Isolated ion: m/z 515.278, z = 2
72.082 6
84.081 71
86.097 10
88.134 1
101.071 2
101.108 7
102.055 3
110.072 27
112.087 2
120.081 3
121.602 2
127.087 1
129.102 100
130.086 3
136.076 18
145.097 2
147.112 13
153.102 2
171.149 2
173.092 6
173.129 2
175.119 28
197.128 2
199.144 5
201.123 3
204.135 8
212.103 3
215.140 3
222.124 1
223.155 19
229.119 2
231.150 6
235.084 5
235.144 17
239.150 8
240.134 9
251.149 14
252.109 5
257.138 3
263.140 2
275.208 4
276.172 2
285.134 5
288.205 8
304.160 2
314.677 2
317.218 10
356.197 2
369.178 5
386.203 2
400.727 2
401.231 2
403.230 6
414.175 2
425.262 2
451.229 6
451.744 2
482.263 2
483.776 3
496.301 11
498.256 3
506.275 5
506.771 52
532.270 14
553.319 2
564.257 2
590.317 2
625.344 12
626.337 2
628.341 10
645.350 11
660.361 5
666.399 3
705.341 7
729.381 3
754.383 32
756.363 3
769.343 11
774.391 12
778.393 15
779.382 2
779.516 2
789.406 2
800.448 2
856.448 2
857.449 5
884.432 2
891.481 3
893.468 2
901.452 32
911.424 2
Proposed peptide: KFEEAHIR, probability 0.99
Formula: C46H72N14O13
Monoisotopic mass: 1028.5403 Da
Matched intensity: 42%
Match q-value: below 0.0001
Neutral mass: 1028.541 Da
Residues the ladder does not order: none
Annotation:
- imm. K-NH3, 84.081
- imm. L/I, 86.097
- a1, 101.108
- imm. E, 102.055
- imm. H, 110.072
- imm. R-NH3, 112.087
- imm. F, 120.081
- y1, 175.119
- b2, 276.172
- y2, 288.205
- y6-NH3++, 369.178
- y3, 425.262
- y7++, 451.229
- y4, 496.301
- p-H2O++, 506.275
- p-NH3++, 506.771
- y5, 625.344
- y6, 754.383
- y7-NH3, 884.432
- y7, 901.452

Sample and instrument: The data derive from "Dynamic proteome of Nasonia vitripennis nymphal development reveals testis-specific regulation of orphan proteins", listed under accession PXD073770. Material from Nasonia vitripennis was analysed. The proteins were cleaved with trypsin. For these measurements the instrument was Q Exactive HF.